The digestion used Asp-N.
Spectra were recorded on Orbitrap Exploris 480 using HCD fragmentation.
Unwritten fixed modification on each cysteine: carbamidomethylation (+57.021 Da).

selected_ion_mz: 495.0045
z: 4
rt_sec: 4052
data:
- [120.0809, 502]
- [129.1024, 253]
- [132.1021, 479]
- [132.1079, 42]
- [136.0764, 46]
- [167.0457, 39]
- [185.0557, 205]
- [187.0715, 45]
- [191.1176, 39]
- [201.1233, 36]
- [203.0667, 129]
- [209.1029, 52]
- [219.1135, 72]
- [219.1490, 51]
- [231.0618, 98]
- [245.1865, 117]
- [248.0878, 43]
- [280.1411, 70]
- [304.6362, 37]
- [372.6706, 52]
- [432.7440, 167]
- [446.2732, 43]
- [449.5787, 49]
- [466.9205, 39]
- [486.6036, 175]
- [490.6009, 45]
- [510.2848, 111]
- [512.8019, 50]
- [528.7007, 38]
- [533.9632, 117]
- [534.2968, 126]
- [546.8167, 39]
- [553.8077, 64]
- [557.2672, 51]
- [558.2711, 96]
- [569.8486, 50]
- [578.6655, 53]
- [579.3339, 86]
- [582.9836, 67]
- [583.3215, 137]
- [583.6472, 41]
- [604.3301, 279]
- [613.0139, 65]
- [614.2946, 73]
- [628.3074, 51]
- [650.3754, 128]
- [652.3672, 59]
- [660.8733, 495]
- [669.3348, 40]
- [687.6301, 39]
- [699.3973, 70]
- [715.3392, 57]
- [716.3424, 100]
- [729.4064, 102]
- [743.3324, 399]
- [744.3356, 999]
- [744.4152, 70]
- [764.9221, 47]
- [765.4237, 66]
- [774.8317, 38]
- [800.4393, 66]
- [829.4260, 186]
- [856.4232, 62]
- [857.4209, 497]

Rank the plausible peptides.
DDFAAHLTLEHRAPRDL (firm, 99%)

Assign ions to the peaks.
120.08 [imm. F]; 132.10 [y1+]; 191.12 [int FA-CO]; 203.07 [a2+]; 209.10 [int AH]; 219.11 [int FA]; 231.06 [b2+]; 280.14 [int AAH]; 432.74 [y7++]; 486.60 [y12+++]; 510.28 [y13+++]; 533.96 [y14+++]; 534.30 [y14+++ isotope]; 553.81 [y9++]; 557.27 [b10++]; 582.98 [y15+++]; 583.32 [y15+++ isotope]; 604.33 [y10++]; 652.37 [y11-NH3++]; 660.87 [y11++]; 729.41 [y12++]; 764.92 [y13++]; 765.42 [y13++ isotope]; 800.44 [y14++]; 857.42 [b15-NH3++]

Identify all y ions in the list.
y1, y7, y9, y10, y11, y12, y13, y14 and y15.

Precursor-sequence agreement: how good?
Taking 495.0039 as the calculated m/z, the error equals +1.2 ppm.

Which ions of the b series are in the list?
b2 and b10.